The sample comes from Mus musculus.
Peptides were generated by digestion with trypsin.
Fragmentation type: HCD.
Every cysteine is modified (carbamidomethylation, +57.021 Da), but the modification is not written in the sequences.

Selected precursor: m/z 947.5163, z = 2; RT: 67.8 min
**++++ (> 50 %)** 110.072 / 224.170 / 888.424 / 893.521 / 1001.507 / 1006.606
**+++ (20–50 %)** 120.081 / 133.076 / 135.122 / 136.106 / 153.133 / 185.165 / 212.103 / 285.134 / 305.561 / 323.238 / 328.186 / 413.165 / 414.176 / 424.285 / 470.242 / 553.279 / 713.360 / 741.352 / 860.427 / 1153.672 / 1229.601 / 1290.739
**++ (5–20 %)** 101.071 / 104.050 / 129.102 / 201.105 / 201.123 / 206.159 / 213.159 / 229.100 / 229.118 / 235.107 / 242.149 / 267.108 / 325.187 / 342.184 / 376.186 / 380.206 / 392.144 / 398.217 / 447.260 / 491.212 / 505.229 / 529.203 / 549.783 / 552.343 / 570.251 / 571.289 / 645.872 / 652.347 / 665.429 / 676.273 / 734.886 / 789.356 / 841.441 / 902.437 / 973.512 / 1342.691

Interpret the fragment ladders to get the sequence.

The neutral mass is 1893.018 Da for the 2+ precursor at m/z 947.5163.

y ions, from the C-terminus, starting at water plus a proton (19.018):
y1 153.133: +134.115 = K(+6.02)
y2 224.170: +71.037 = A
y3 323.238: +99.068 = V
y4 424.285: +101.047 = T
y5 552.343: +128.058 = Q
y6 665.429: +113.086 = L/I
y8 893.521: +228.092 = possibly D + L/I, or E + V, or M + P, or N + N (order not shown)
y9 1006.606: +113.085 = L/I
y10 1153.672: +147.066 = F
y11 1290.739: +137.067 = H
The last y ion falls 603.29 short of MH+, which corresponds to a stretch that the mass alone does not identify

b ladder, starting at 1.007 for a proton, read from the N-terminus:
b2 213.159: +212.152 = possibly L/I + V (order not shown)
b3 328.186: +115.027 = D
b? 741.352: +413.166 = a stretch that the mass alone does not identify
b? 888.424: +147.072 = F
b? 1001.507: +113.083 = L/I
b? 1229.601: +228.094 = possibly D + L/I, or E + V, or M + P, or N + N (order not shown)
b? 1342.691: +113.090 = L/I

The complement of y 1290.739 lies 276.11 from b 328.186: possibly E + F (order not shown)

Putting the steps together: {212.152}D{276.11}HFL{228.094}LQTVAK[Label:13C(6)]. This is not a full sequence. Read L as L or I.

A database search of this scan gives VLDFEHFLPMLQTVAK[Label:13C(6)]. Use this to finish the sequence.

212.152 Da is VL, whose residues add up to 212.152.
276.11 Da is FE, whose residues add up to 276.111.
228.094 Da is PM, whose residues add up to 228.093.
Its calculated mass is 1893.017 Da, and the precursor gives 1893.018.

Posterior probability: 0.99
Peak labels:
ion	m/z
y1	153.133
y2	224.170
y3	323.238
y4	424.285
y5	552.343
y6	665.429
y8	893.521
y8++	447.260
y9	1006.606
y10	1153.672
y11	1290.739
y11++	645.872
y14++	841.441
b2	213.159
b3	328.186
b6	741.352
b7	888.424
b8	1001.507
b9++	549.783
b10	1229.601
b11	1342.691
y1-H2O	135.122
y1-NH3	136.106
y2-H2O	206.159
a2	185.165
a6	713.360
a7	860.427
a8	973.512
internal PM-CO	201.105
internal TV	201.123
internal PM	229.100
internal LD	229.118
internal LQ	242.149
internal EH	267.108
internal HF	285.134
internal LPM	342.184
internal LDF	376.186
internal DFE	392.144
internal HFL	398.217
internal FEH	414.176
internal PMLQ	470.242
internal LDFE	505.229
internal DFEH	529.203
internal PMLQT	571.289
immonium Q	101.071
immonium H	110.072
immonium F	120.081